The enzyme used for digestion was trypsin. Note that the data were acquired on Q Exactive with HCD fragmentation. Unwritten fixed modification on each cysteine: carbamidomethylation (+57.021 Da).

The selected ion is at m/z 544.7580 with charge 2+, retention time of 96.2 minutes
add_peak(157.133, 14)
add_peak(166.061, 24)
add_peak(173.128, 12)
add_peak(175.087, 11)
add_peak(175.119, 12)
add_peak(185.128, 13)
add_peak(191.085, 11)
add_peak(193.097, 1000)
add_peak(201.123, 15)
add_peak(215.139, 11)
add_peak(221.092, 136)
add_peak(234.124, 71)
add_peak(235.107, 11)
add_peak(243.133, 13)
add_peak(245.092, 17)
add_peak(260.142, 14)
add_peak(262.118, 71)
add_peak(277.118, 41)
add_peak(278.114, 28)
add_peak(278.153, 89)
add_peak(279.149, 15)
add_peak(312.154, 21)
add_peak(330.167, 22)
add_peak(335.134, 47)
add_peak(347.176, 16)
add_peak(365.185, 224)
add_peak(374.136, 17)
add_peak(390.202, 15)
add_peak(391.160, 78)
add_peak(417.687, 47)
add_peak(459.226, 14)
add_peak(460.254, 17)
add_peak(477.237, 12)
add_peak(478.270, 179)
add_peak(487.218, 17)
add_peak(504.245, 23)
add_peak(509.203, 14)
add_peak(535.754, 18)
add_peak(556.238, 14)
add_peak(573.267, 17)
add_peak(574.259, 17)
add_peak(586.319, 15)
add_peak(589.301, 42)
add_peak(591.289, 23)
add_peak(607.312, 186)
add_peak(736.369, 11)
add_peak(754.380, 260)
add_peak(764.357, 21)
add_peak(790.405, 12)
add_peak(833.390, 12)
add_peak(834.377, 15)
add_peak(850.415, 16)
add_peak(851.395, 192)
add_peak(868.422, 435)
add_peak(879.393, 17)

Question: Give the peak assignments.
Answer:
  278.153 y2 +MK
  365.185 y3 +S
  478.270 y4 +L
  607.312 y5 +E
  754.380 y6 +F
  868.422 y7 +N
  221.092 b2 +GY
  335.134 b3 +N
  260.142 y2-H2O
  347.176 y3-H2O
  460.254 y4-H2O
  589.301 y5-H2O
  736.369 y6-H2O
  850.415 y7-H2O
  851.395 y7-NH3
  193.097 a2
  535.754 parent-H2O^2
  173.128 int(LS-CO)
  201.123 int(LS)
  215.139 int(EL-CO)
  234.124 int(NF-CO)
  243.133 int(EL)
  262.118 int(NF)
  277.118 int(FE)
  278.114 int(YN)
  312.154 int(ELS-H2O)
  330.167 int(ELS)
  390.202 int(FEL)
  391.160 int(NFE)
  477.237 int(FELS)
  504.245 int(NFEL)

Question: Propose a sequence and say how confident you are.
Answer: GYNFELSMK (high)

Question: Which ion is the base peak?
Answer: The signal at m/z 193.097 is annotated a2: the first 2 residues (GY), charge 1+, minus CO.